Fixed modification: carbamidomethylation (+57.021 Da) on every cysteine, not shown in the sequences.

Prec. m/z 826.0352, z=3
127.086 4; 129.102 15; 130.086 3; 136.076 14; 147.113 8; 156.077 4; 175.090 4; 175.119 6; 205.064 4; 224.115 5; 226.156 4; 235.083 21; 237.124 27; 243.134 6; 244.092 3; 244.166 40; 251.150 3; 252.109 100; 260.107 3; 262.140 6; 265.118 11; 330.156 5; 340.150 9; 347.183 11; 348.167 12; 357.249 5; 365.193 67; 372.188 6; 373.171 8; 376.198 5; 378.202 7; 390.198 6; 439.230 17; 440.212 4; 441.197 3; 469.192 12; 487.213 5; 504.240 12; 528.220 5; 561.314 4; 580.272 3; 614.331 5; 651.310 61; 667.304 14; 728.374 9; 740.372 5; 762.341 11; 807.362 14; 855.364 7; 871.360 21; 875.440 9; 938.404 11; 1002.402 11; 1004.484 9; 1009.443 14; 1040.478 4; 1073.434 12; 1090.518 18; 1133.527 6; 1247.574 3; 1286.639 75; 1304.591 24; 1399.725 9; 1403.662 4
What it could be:
1. TYLVHNFEEGGGVAM(+15.99)GMYNQDK [0.60]
2. TYLVHNFEEGGGVAMGM(+15.99)YNQDK [0.40]
Same sequence; the site is what is uncertain.
Protein match: Isocitrate dehydrogenase [NADP] cytoplasmic (IDH1, O75874); Position in protein: 166-187; Protein's organism: Homo sapiens; Neutral mass: 2475.084 Da
Ion assignments (top candidate): y(1)-H2O (129.102), y(1)-NH3 (130.086), imm. Y (136.076), y(1) (147.113), a(2) (237.124), EGG internal (244.092), y(2) (262.140), b(2) (265.118), y(3)-H2O (372.188), y(3)-NH3 (373.171), b(3) (378.202), y(3) (390.198), y(4)-NH3 (487.213), y(4) (504.240), y(9)-H2O++ (528.220), b(5) (614.331), y(5) (667.304), b(6) (728.374), y(7) (855.364), b(7) (875.440), y(8)-CH4SO (938.404), y(8) (1002.402), b(8) (1004.484), y(9)-CH4SO (1009.443), y(9) (1073.434), b(9) (1133.527), b(11) (1247.574), b(12) (1304.591), b(13) (1403.662)

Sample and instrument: This one is from Homo sapiens. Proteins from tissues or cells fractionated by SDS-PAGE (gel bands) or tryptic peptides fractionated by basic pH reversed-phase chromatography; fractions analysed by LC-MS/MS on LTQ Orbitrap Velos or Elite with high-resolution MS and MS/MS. Sample details: clinical group: histologically normal; time: fetal; material: liver; extract: basic reversed-phase peptide fractionation; method: basic reversed-phase fractionation, LTQ Orbitrap Elite; fraction: 11. MS/MS fragmentation: HCD.